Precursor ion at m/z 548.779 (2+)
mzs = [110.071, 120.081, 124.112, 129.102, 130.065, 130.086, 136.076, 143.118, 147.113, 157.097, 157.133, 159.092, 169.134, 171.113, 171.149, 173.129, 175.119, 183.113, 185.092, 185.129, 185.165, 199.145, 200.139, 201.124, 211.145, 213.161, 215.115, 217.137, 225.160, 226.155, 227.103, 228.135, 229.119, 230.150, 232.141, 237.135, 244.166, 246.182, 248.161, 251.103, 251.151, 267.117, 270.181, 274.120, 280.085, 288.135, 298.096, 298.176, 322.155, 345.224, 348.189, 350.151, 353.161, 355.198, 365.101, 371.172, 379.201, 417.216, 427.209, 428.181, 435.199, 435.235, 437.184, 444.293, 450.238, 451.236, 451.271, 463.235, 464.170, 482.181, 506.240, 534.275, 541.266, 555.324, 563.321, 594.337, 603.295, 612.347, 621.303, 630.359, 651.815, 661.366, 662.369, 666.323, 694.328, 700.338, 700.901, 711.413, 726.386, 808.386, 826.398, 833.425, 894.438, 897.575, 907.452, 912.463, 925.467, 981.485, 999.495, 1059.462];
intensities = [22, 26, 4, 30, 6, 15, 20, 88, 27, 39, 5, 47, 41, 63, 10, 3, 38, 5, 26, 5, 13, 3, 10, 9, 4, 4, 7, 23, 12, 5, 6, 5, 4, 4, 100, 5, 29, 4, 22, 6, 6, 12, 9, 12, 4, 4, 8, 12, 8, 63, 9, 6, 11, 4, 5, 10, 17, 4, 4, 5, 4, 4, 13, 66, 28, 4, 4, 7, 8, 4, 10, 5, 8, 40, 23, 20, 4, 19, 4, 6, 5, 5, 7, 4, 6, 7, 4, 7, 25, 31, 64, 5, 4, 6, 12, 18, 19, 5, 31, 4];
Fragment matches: 129.102 = y1-H2O; 130.086 = y1-NH3; 136.076 = immonium Y; 147.113 = y1; 157.097 = a2; 159.092 = immonium W; 185.092 = b2; 230.150 = y2-H2O; 248.161 = y2; 348.189 = int(YIA); 353.161 = b3-H2O; 371.172 = b3; 379.201 = y3; 417.216 = int(IAMT); 437.184 = int(SWY); 450.238 = y4; 463.235 = int(WYI); 534.275 = int(WYIA); 563.321 = y5; 700.338 = b6-H2O; 726.386 = y6; 912.463 = y7; 981.485 = y8-H2O; 999.495 = y8
Best match: PSWYIAMTK
Posterior probability: 99%
Molecular formula: C52H77N11O13S
Calculated monoisotopic mass: 1095.5423 Da
Share of listed intensity explained: 28%
Protein: Isoleucine--tRNA ligase (ileS, A0A857DG91)
Residues: 400-408
Residues whose order the peaks leave open: none

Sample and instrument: Taxonomy: Dehalobacter restrictus. The protease here was trypsin. The instrument was Orbitrap Exploris 480, and the fragmentation method was HCD.